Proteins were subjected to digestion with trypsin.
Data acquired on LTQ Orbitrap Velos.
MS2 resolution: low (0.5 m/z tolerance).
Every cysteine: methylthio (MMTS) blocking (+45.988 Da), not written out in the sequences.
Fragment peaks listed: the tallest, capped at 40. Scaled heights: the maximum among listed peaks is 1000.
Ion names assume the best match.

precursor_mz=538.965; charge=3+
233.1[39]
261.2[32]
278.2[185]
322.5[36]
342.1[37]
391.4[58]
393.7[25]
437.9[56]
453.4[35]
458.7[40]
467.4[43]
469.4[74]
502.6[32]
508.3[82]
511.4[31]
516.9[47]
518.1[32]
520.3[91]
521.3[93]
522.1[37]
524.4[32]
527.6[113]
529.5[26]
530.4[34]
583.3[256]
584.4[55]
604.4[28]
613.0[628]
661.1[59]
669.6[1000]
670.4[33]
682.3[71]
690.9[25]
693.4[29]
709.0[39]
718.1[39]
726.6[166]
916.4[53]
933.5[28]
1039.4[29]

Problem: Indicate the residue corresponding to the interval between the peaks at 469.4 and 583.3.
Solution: A gap of 113.9 fits asparagine (N), residue mass 114.0.

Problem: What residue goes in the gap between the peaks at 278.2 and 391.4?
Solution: Spacing 113.2 -> leucine or isoleucine (L/I), residue mass 113.1.

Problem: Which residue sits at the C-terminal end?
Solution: Arginine, i.e. R.

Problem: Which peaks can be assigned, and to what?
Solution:
mz,ion
469.4,y3
583.3,y4
520.3,y8 2+
613.0,y10 2+
669.6,y11 2+
726.6,y12 2+
278.2,b2
391.4,b3
933.5,b8
467.4,b8 2+
516.9,b9 2+
261.2,b2-NH3

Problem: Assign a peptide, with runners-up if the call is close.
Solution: YNLGKPLFVNFFR
Confidence: confident, 99%
Lower-ranked matches: -